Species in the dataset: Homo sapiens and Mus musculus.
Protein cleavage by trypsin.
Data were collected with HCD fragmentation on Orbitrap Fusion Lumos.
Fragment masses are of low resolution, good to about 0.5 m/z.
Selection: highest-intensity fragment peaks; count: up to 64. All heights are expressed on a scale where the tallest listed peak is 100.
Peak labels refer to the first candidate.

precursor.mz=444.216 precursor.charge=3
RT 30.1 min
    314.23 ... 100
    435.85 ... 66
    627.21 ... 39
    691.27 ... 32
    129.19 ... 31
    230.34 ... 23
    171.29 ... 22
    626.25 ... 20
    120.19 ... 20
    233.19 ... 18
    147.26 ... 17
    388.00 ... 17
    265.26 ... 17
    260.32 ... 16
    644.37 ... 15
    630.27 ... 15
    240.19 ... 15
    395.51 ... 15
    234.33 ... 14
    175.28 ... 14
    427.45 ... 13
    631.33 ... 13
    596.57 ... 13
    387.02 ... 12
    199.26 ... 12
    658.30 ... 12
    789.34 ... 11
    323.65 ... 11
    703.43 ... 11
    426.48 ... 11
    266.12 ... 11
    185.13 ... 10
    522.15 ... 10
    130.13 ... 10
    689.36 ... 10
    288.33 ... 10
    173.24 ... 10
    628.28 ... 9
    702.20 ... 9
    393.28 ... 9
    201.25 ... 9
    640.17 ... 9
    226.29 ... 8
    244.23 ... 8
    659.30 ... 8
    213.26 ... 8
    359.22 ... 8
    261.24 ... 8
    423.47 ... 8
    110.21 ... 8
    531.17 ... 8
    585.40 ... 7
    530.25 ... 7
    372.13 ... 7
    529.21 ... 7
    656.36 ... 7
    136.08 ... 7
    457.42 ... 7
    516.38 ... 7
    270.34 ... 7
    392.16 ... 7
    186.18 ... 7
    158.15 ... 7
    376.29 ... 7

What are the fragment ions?
y1+ = 175.28, y6++ = 372.13, y9++ = 522.15, b3+ = 288.33, b5+ = 531.17, b7+ = 703.43, b8++ = 388.00, b9++ = 435.85, y1-NH3+ = 158.15

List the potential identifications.
1. VSTENGDAPRER (probable, 95%)

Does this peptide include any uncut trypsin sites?
The missed-cleavage count is 1, with no cut after R10.

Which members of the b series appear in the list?
b3, b5, b7, b8 and b9.

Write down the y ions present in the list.
y1, y6 and y9.